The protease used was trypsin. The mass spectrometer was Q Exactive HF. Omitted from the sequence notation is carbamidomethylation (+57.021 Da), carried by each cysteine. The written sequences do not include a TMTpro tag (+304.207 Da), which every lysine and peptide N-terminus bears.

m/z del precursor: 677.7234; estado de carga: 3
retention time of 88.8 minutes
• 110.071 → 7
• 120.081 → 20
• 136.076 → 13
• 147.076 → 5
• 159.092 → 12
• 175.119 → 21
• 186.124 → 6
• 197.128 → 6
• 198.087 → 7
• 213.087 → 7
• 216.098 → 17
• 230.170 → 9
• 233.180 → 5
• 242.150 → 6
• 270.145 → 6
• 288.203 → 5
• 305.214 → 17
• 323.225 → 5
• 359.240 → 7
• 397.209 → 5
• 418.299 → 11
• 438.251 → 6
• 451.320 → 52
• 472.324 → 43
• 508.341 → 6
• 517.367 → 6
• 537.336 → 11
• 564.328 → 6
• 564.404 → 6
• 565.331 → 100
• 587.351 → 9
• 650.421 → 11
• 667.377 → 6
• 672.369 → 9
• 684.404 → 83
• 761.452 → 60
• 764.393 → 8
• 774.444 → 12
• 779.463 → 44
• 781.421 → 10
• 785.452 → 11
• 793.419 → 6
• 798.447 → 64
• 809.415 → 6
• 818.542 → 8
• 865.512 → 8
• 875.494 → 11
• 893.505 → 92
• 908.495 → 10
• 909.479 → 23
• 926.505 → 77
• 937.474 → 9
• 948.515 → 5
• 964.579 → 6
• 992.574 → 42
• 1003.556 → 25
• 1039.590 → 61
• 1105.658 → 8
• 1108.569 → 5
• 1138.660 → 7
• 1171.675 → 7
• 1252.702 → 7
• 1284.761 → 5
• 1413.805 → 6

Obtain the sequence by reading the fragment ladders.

Converting the precursor at m/z 677.7234 (3+) to neutral mass gives 2030.148 Da.

y ladder from the C-terminus, baseline water + proton = 19.018:
y1 175.119: +156.101 = R
y2 288.203: +113.084 = L/I
y3 359.240: +71.037 = A
y4 472.324: +113.084 = L/I
y5 587.351: +115.027 = D
y6 684.404: +97.053 = P
y7 798.447: +114.043 = N
y8 926.505: +128.058 = Q
y9 1039.590: +113.085 = L/I
y10 1138.660: +99.070 = V
y11 1252.702: +114.042 = N
Interval from the last y ion to the full peptide (MH+): 778.45 = a stretch of undetermined residues

Start at 1.007 (a proton) and follow the b series from the N-terminus:
b2 565.331: +564.324 = possibly L/I + M(+15.99), or P + Y, after taking off the terminal +304.21
b4 779.463: +214.132 = possibly L/I + T
b5 893.505: +114.042 = N
b6 992.574: +99.069 = V
b7 1105.658: +113.084 = L/I

What the steps support is (564.324 Da)(214.132 Da)NVLQNPDLALR; they leave the rest open. Each L may be isoleucine.

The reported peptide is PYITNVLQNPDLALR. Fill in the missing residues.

(+304.21)-PY weighs 564.323, for the gap of 564.324.
IT weighs 214.132, for the gap of 214.132.
Peptide mass: 2030.149 Da (calculated).

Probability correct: 99%
Peak assignments:
| m/z | ion |
|---|---|
| 136.076 | Imm-Y |
| 175.119 | y1 |
| 198.087 | internal-TN-H2O |
| 213.087 | internal-PD |
| 216.098 | internal-TN |
| 242.150 | internal-LQ |
| 288.203 | y2 |
| 305.214 | whole tag |
| 359.240 | y3 |
| 397.209 | internal-PDLA |
| 472.324 | y4 |
| 537.336 | a2 |
| 565.331 | b2 |
| 587.351 | y5 |
| 650.421 | a3 |
| 667.377 | y6-NH3 |
| 684.404 | y6 |
| 761.452 | b4-H2O |
| 779.463 | b4 |
| 781.421 | y7-NH3 |
| 798.447 | y7 |
| 865.512 | a5 |
| 875.494 | b5-H2O |
| 893.505 | b5 |
| 908.495 | y8-H2O |
| 909.479 | y8-NH3 |
| 926.505 | y8 |
| 964.579 | a6 |
| 992.574 | b6 |
| 1039.590 | y9 |
| 1105.658 | b7 |
| 1138.660 | y10 |
| 1252.702 | y11 |